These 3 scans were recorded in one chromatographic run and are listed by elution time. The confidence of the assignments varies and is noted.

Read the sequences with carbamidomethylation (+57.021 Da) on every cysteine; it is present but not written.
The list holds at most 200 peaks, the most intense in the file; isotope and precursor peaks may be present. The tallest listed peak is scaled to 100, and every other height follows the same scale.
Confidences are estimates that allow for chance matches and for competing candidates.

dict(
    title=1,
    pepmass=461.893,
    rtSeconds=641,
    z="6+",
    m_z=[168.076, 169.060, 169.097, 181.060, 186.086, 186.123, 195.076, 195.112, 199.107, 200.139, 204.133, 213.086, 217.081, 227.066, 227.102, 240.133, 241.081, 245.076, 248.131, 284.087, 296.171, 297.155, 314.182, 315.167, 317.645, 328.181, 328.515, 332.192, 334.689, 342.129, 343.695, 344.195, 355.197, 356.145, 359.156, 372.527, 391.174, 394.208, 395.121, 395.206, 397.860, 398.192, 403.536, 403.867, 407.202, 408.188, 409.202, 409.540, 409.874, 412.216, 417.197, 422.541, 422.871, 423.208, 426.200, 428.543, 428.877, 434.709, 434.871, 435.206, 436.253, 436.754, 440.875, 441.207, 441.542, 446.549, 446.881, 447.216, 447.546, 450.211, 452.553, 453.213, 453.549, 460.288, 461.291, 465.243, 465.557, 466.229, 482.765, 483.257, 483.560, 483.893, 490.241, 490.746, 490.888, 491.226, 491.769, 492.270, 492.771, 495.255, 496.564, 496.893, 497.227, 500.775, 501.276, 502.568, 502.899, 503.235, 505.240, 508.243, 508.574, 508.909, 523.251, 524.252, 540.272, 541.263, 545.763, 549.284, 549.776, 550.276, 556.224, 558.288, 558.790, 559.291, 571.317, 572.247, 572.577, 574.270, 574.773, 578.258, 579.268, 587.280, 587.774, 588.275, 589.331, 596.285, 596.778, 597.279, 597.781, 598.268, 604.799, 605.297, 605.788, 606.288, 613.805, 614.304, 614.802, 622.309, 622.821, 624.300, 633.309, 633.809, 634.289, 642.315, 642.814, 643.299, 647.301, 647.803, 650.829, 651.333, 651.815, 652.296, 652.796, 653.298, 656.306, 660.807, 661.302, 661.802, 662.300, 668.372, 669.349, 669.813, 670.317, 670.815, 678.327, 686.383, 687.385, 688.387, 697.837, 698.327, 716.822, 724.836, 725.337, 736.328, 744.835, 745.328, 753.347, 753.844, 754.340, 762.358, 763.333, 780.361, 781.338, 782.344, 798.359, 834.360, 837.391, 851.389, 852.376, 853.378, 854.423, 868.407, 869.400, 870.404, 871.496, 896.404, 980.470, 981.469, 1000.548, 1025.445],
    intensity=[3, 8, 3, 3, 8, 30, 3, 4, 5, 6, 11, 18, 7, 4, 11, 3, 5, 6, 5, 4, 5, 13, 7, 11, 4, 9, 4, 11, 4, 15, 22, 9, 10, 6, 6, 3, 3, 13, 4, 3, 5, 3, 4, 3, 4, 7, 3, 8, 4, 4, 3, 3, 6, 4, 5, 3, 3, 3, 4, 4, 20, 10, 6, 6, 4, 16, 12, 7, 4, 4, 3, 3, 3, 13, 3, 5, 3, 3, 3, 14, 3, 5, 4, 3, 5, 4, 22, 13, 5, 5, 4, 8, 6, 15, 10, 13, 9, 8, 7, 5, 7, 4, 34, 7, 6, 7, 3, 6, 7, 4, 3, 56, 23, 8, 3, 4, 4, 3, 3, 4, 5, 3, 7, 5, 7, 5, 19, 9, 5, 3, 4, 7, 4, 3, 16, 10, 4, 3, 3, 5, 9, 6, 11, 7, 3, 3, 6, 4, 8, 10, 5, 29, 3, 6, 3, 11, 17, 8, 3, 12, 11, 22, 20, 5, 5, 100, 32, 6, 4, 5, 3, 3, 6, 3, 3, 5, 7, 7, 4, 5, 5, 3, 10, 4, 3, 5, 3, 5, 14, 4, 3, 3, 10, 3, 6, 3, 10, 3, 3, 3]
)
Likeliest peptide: QGKPEEEAKPDEQGQDEGKPEKQGK
How sure: very high, 99%
Bond coverage: 17 of 24
Order not shown by the fragments: Q1-G2, P4-E5, K9-D11, G18-K19, G24-K25
Fragment annotation:
168.08 b2-H2O
169.06 b2-NH3
186.09 b2
186.12 y2-H2O
199.11 internal PE-CO
200.14 internal AK
204.13 y2
213.09 internal PD
217.08 internal DE-CO
227.07 internal DE-H2O
227.10 internal PE
245.08 internal DE
296.17 b3-H2O
297.16 b3-NH3
314.18 b3
315.17 y3-NH3
332.19 y3
334.69 y6-H2O^2
342.13 internal PDE
343.70 y6^2
344.20 y6^2 M+1
355.20 internal KPE
356.15 internal PEE
372.53 y10^3
391.17 b7-NH3^2
394.21 b4-NH3
412.22 internal GKPE
426.20 b8-H2O^2
435.21 b8^2
436.25 y8^2
436.75 y8^2 M+1
460.29 y4
461.29 y4 M+1
483.26 internal PEKQ
490.24 b9-H2O^2
490.75 b9-H2O^2 M+1
491.77 y9-H2O^2
492.27 y9-H2O^2 M+1
492.77 y9-H2O^2 M+2
500.78 y9^2
501.28 y9^2 M+1
508.57 b14^3
508.91 b14^3 M+1
523.25 b5-NH3
524.25 b5-NH3 M+1
540.27 b5
549.28 y10-H2O^2
549.78 y10-NH3^2
550.28 y10-NH3^2 M+1
556.22 internal PEEEA
558.29 y10^2
558.79 y10^2 M+1
559.29 y10^2 M+2
571.32 y5-H2O
589.33 y5
596.29 b11-H2O^2
596.78 b11-NH3^2
597.28 b11-NH3^2 M+1
597.78 b11-NH3^2 M+2
605.30 b11^2
613.81 y11-NH3^2
614.30 y11-NH3^2 M+1
614.80 y11-NH3^2 M+2
622.31 y11^2
633.31 y17^3
642.32 y12-NH3^2
642.81 y12-NH3^2 M+1
650.83 y12^2
651.33 y12^2 M+1
652.30 b6-NH3
653.30 b6-NH3 M+1
660.81 b12-H2O^2
661.30 b12-NH3^2
661.80 b12-NH3^2 M+1
662.30 b12-NH3^2 M+2
668.37 y6-H2O
669.35 y6-NH3
669.81 b12^2
670.32 b12^2 M+1
670.82 b12^2 M+2
686.38 y6
687.39 y6 M+1
688.39 y6 M+2
724.84 b13-H2O^2
725.34 b13-NH3^2
753.35 b14-H2O^2
753.84 b14-H2O^2 M+1
754.34 b14-H2O^2 M+2
762.36 b14^2
780.36 b7-H2O
781.34 b7-NH3
782.34 b7-NH3 M+1
798.36 b7
851.39 b8-H2O
852.38 b8-NH3
853.38 b8-NH3 M+1
869.40 b8
870.40 b8 M+1
871.50 y8
980.47 b9-NH3
981.47 b9-NH3 M+1
1000.55 y9

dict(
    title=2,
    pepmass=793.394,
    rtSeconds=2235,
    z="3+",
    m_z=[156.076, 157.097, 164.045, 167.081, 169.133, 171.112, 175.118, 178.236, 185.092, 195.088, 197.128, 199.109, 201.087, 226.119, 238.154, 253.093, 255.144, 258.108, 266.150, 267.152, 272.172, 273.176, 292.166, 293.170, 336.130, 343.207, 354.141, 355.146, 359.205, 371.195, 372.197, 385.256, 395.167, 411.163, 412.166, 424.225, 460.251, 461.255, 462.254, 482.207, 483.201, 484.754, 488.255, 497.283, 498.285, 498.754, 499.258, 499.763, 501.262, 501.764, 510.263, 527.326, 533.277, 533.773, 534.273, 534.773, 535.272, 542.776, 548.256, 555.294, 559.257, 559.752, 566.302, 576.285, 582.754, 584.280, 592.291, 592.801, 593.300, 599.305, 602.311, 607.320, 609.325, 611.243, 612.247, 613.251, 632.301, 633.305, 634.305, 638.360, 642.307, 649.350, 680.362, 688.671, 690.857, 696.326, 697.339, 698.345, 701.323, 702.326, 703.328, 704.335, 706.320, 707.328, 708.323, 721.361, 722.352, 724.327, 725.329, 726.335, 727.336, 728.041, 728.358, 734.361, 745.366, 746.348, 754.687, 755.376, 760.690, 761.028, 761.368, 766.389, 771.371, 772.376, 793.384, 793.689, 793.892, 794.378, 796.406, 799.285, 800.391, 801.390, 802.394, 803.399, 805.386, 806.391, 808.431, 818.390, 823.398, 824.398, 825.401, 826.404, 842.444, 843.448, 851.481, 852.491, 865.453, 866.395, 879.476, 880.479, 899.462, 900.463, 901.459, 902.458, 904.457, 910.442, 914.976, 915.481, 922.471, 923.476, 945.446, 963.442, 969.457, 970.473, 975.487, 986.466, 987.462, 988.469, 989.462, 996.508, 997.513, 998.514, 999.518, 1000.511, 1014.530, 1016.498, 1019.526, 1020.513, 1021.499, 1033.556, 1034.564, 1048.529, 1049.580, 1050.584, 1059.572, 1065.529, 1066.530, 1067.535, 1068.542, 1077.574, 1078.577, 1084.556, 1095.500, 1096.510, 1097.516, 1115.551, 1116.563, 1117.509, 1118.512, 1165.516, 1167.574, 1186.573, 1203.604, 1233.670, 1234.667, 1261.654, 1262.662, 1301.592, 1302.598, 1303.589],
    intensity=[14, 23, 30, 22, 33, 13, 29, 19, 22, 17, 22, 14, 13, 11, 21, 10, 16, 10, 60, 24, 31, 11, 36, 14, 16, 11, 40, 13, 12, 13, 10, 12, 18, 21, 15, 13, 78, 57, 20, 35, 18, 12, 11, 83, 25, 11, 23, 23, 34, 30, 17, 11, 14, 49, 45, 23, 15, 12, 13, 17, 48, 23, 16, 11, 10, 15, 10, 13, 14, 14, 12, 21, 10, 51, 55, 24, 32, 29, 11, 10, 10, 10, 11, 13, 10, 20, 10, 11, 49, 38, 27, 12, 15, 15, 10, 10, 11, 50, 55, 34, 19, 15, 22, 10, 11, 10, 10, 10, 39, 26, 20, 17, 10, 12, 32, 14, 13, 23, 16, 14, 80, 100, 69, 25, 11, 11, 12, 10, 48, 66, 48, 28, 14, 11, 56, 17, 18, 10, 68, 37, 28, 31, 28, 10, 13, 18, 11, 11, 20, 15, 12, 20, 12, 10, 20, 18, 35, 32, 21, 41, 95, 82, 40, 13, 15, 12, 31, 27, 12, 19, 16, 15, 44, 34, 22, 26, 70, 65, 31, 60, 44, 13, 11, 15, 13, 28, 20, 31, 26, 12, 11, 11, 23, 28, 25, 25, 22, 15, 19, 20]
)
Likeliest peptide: AAQGARPGGLPTPSPGPTTS[Phospho]PGPAR
How sure: high, 85%
Other candidates: anything else - very low, 15%
Bond coverage: 9 of 24
Taxon: Mus musculus
Order not shown by the fragments: A1-R6, P7-G9, P11-T12, P13-S14, P15-G16, P17-S20, P21-G22, P23-A24
Fragment annotation:
175.12 y1
343.21 y3
497.28 y5
498.29 y5 M+1
510.26 y11-H3PO4^2
555.29 b6
559.26 y11^2
566.30 y6-H3PO4
602.31 y13-H3PO4^2
766.39 b9
793.38 p^3
851.48 a10
852.49 a10 M+1
865.45 y9-H3PO4
879.48 b10
880.48 b10 M+1
922.47 y10-H3PO4
923.48 y10-H3PO4 M+1
963.44 y9
1019.53 y11-H3PO4
1049.58 a12
1050.58 a12 M+1
1059.57 b12-H2O
1077.57 b12
1078.58 b12 M+1
1117.51 y11
1118.51 y11 M+1
1203.60 y13-H3PO4
1233.67 a14
1234.67 a14 M+1
1261.65 b14
1262.66 b14 M+1
1301.59 y13
1302.60 y13 M+1

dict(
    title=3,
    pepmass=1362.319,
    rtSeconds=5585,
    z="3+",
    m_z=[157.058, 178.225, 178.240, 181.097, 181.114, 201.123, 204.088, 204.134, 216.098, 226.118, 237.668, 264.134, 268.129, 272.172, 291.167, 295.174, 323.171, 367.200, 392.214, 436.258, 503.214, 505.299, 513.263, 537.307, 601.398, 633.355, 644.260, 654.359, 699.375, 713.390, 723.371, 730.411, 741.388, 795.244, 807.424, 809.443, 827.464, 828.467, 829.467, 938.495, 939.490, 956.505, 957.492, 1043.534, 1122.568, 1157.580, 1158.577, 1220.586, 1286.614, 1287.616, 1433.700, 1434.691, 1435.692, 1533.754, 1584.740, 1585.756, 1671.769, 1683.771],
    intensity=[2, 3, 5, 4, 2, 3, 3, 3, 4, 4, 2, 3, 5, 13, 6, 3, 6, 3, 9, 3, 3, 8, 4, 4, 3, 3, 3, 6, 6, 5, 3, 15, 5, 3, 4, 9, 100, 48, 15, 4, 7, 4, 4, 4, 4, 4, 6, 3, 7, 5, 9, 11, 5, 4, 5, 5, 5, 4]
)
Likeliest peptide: GSSDSLDSLS[Phospho]PRTEAVSPTVSQLSAVFENSEPPGALTSGK
How sure: very low, 30%
Other candidates: GSSDS[Phospho]LDSLSPRTEAVSPTVSQLSAVFENSEPPGALTSGK - very low, 15%; GSS[Phospho]DSLDSLSPRTEAVSPTVSQLSAVFENSEPPGALTSGK - very low, 10%; GSSDSLDSLSPRTEAVS[Phospho]PTVSQLSAVFENSEPPGALTSGK - very low, 10%; anything else - very low, 35%
Too few site-determining ions to place the modification firmly.
Fragment annotation for the first candidate:
201.12 internal SL
204.13 y2
216.10 internal SQ
226.12 internal PGA
291.17 y3
323.17 internal PPGA
392.21 y4
436.26 internal PPGAL
505.30 y5
513.26 y11-H2O^2
537.31 internal PPGALT
633.36 y7
644.26 b7-H2O
654.36 internal PRTEAV
713.39 y8-NH3
730.41 y8
809.44 y9-H2O
827.46 y9
828.47 y9 M+1
829.47 y9 M+2
938.50 y10-H2O
939.49 y10-NH3
956.51 y10
957.49 y19-H2O^2
1043.53 y11
1157.58 y12
1158.58 y23^2
1286.61 y13
1287.62 y13 M+1
1433.70 y14
1434.69 y14 M+1
1435.69 y14 M+2
1584.74 b16-H3PO4
1585.76 b16-H3PO4 M+1
1671.77 b17-H3PO4

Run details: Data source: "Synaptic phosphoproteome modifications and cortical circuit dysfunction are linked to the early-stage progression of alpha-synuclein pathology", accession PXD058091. This sample is of Mus musculus origin. Recorded for this sample: strain: C57; material: sensorimotor cortex homogenate; treatment: alpha-synuclein preformed fibrils; time: 3 months post-injection; extract: phosphopeptide enrichment (PolyMAC). The proteins underwent trypsin digestion. Mass spectrometer: Orbitrap Fusion Lumos. Fragmentation method: HCD.